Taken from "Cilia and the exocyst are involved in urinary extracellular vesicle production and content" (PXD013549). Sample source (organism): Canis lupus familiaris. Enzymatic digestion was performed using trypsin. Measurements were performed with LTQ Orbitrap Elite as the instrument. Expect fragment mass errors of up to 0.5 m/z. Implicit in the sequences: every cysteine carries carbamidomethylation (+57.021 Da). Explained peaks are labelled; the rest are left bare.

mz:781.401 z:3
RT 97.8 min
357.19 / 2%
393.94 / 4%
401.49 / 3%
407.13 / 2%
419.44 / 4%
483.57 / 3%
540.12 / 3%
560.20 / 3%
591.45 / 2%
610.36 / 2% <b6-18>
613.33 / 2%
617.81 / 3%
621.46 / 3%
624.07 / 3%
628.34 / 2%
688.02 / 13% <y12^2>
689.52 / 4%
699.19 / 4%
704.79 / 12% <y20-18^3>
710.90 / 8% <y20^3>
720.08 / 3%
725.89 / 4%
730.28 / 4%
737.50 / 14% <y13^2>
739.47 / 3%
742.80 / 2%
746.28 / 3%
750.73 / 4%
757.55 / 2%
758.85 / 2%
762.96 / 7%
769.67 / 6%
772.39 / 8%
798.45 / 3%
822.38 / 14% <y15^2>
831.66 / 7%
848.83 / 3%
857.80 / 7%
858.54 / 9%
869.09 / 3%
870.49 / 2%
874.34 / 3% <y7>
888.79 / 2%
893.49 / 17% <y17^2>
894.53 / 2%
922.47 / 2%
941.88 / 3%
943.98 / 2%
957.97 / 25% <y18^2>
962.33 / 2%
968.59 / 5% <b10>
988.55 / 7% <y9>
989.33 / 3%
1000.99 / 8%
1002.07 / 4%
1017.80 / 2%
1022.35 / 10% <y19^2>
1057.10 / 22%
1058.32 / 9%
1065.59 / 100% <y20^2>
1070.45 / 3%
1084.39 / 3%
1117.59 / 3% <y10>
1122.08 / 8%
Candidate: VLSQEAAAVVKEEGGDNDLIER, confident, 99%
Mods: none
Chemical formula: C98H164N28O38
Monoisotopic mass: 2341.1761 Da
Intensity explained: 53%
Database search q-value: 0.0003
Species: Canis lupus
Precursor neutral mass: 2341.181 Da